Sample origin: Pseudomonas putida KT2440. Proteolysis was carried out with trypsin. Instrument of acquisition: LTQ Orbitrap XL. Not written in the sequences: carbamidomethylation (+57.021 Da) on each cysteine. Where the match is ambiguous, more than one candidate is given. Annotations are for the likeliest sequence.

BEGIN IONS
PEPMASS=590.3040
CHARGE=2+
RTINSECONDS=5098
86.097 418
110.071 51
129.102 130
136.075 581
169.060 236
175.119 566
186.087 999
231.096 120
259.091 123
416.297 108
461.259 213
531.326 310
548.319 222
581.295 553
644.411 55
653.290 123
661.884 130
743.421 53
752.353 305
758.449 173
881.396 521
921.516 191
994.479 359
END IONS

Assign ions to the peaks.
ion	m/z
y1	175.119
y3	416.297
y4	531.326
y5	644.411
y6	758.449
y7	921.516
y7^2+	461.259
b2	259.091
a2	231.096
parent-H2O^2+	581.295
imm(L/I)	86.097
imm(Y)	136.075

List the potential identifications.
- EEYNIDKLR: 99%

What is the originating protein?
DNA gyrase subunit B (gyrB, P13364), residues 483 to 491; it is shared, with other genes numbering 1.

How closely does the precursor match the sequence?
With a calculated m/z of 590.3039, the error comes to +0.3 ppm.

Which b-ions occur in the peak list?
b2.

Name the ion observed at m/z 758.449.
m/z 758.449 is labelled y6, which refers to the last 6 residues (NIDKLR), charge 1+.